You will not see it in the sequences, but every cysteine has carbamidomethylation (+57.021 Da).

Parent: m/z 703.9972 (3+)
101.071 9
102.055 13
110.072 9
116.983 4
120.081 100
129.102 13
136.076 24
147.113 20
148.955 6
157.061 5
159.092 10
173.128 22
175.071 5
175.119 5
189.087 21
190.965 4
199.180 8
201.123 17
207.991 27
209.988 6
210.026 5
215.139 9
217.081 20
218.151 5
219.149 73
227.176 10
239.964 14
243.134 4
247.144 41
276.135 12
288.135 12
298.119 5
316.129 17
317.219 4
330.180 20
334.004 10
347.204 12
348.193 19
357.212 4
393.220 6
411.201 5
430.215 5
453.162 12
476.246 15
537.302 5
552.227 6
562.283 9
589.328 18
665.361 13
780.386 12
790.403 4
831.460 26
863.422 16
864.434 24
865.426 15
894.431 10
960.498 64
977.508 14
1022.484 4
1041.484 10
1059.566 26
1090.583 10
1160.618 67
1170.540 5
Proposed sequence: SSYDVFQLEFNDGAYNIK
Confidence: very strong, 99%
Competing matches: none
Explained intensity: 25%; Cleavages seen: 9 of 17; From protein: Fascin (FSCN1, Q16658); Species: Homo sapiens
Peak assignments:
  120.081 imm F
  136.076 imm Y
  147.113 y1+
  665.361 y6+
  129.102 y1-H2O+
  102.055 imm E
  780.386 y7+
  453.162 b4+
  894.431 y8+
  101.071 imm Q
  552.227 b5+
  157.061 b2-H2O+
  537.302 y4+
  175.071 b2+
  1170.540 y10+
  357.212 y3-NH3+

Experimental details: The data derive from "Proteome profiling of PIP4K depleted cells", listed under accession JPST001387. The sample under study is from Homo sapiens. Conditions of this sample: strain: U2OS; material: cells. Digest: trypsin. These spectra were measured on Q Exactive.